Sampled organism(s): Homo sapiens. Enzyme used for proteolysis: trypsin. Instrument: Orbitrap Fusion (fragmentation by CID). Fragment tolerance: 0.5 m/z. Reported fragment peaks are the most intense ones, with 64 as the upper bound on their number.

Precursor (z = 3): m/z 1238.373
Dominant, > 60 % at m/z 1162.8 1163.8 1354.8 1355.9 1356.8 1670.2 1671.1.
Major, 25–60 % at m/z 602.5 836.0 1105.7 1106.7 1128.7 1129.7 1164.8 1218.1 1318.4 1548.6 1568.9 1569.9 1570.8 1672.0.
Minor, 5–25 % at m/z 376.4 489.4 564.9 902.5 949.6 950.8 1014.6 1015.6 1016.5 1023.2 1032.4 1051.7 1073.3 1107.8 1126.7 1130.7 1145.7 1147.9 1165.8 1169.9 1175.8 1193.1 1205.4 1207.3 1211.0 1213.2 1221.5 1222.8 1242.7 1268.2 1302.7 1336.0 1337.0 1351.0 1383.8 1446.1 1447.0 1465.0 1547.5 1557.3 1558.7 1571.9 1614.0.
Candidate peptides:
- [+229.1629]-SENVQDLLLLDVTPLSLGIETAGGVM[+15.9949]TVLIK[+229.1629] [90%]
PTMs: a TMT 6/10/11-plex tag on the N-terminus, oxidation on M26 and a TMT 6/10/11-plex tag on K31; Cleavages seen: 10 of 30; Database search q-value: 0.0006; Order taken from the database: S1-D6, D11-V12, T13-A22, G24-V25, M26-V28
Fragment matches: y1 376.4, y2 489.4, b8++ 564.9, y3 602.5, b6 902.5, y6 949.6, y19++ 1073.3, y8 1105.7, b8 1128.7, y9-NH3 1145.7, y9 1162.8, b10 1354.8, b28-H2O++ 1547.5, b12 1568.9